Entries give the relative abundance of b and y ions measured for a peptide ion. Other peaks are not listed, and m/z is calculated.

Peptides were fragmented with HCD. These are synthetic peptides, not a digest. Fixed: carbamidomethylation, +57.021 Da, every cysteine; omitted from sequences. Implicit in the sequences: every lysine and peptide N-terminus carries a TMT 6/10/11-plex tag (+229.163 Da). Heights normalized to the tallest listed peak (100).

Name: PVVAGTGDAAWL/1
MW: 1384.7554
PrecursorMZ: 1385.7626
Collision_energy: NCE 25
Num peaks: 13
426.291 25 b2
525.360 47 b3
596.397 55 b4
653.418 16 b5
754.466 28 b6
790.373 2 y8
811.488 9 b7
861.410 5 y9
926.514 79 b8
960.479 2 y10
997.552 49 b9
1068.589 100 b10
1254.668 66 b11

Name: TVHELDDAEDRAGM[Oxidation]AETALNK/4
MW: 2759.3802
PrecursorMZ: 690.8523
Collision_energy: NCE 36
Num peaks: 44
284.176 54 b3^2
302.205 2 y3^2
331.218 10 b1
348.698 69 b4^2
376.276 32 y1
405.240 15 b5^2
430.286 53 b2
462.753 28 b6^2
490.319 100 y2
520.267 35 b7^2
546.936 4 b13^3
555.785 10 b8^2
567.345 40 b3
595.947 17 b14^3
603.403 60 y3
619.626 11 b15^3
620.306 8 b9^2
662.641 13 b16^3
674.440 28 y4
677.820 3 b10^2
696.388 20 b4
703.885 4 y11^2
755.870 6 b11^2
761.398 2 y12^2
775.488 25 y5
791.389 2 b12^2
809.472 3 b5
819.900 12 b13^2
825.920 4 y13^2
861.438 16 y14^2
893.417 18 b14^2
904.530 3 y6
918.952 9 y15^2
924.499 8 b6
928.936 13 b15^2
975.567 2 y7
976.465 11 y16^2
993.457 19 b16^2
1033.007 7 y17^2
1039.526 9 b7
1043.981 9 b17^2
1079.500 11 b18^2
1239.605 3 b9
1354.632 4 b10

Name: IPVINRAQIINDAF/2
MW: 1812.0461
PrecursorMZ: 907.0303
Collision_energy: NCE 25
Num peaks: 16
343.254 100 b1
466.193 2 y4
539.375 2 b3
561.353 2 b8^2
579.277 2 y5
617.895 3 b9^2
652.460 2 b4
674.437 6 b10^2
731.459 5 b11^2
735.907 4 y13^2
788.972 46 b12^2
824.491 17 b13^2
922.604 1 b6
1161.601 1 y10
1347.867 1 b10
1470.806 29 y13

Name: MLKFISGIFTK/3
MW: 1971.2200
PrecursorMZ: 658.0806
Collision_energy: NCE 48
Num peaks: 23
361.211 100 b1
376.276 54 y1
416.280 49 b3^2
474.295 55 b2
477.323 52 y2
489.814 36 b4^2
546.356 18 b5^2
589.872 26 b6^2
618.383 30 b7^2
624.392 41 y3
674.925 2 b8^2
737.476 7 y4
748.459 2 b9^2
794.497 25 y5
806.516 1 y10^2
831.553 22 b3
881.529 20 y6
978.621 13 b4
994.613 8 y7
1091.705 6 b5
1141.682 4 y8
1178.737 4 b6
1235.759 5 b7

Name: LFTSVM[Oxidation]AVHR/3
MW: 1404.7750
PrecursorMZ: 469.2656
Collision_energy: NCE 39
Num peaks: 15
156.593 5 y2^2
175.119 67 y1
206.127 3 y3^2
312.178 45 y2
315.163 3 y5^2
343.254 65 b1
411.246 42 y3
482.283 82 y4
490.323 57 b2
591.370 54 b3
629.319 34 y5
678.402 100 b4
777.471 27 b5
924.506 2 b6
995.543 2 b7

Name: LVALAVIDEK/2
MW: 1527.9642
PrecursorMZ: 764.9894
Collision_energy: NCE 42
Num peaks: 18
343.254 100 b1
376.276 37 y1
442.323 78 b2
505.318 71 y2
513.360 92 b3
620.345 28 y3
626.444 59 b4
697.481 68 b5
733.429 27 y4
796.549 28 b6
832.498 16 y5
903.535 21 y6
909.633 6 b7
1016.619 11 y7
1024.660 10 b8
1087.656 14 y8
1153.703 2 b9
1186.724 9 y9

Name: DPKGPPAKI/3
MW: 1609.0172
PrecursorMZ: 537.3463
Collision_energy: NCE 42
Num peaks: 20
132.102 1 y1
329.228 2 y4^2
345.197 100 b1
377.755 5 y5^2
400.258 9 b3^2
428.768 21 b4^2
442.250 2 b2
477.295 9 b5^2
489.360 10 y2
525.821 1 b6^2
560.397 5 y3
561.340 8 b7^2
584.895 7 y7^2
633.421 94 y8^2
657.450 25 y4
754.502 21 y5
799.508 2 b3
811.524 27 y6
856.529 4 b4
953.582 3 b5

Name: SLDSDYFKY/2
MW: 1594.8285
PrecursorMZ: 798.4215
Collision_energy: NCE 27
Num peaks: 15
317.202 14 b1
430.286 15 b2
539.339 20 y2
545.313 100 b3
632.345 7 b4
686.407 15 y3
707.885 96 b8^2
747.372 93 b5
849.471 93 y4
910.436 16 b6
964.498 11 y5
1051.530 98 y6
1057.504 23 b7
1166.557 24 y7
1279.641 19 y8

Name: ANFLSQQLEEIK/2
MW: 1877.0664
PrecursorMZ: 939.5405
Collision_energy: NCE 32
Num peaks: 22
301.207 36 b1
376.276 100 y1
415.250 40 b2
489.360 54 y2
562.319 60 b3
618.402 43 y3
675.403 65 b4
747.445 39 y4
762.435 31 b5
860.529 33 y5
890.493 28 b6
988.588 24 y6
1018.552 35 b7
1116.646 17 y7
1131.636 21 b8
1203.678 45 y8
1260.679 22 b9
1316.762 17 y9
1389.721 31 b10
1463.831 9 y10
1502.805 18 b11
1577.874 10 y11

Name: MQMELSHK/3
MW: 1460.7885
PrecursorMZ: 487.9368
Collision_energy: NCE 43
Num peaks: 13
257.171 37 y2^2
300.687 8 y3^2
361.211 42 b1
376.276 100 y1
489.269 95 b2
513.335 29 y2
600.367 25 y3
620.310 37 b3
713.451 4 y4
749.352 37 b4
842.493 2 y5
862.436 4 b5
949.468 2 b6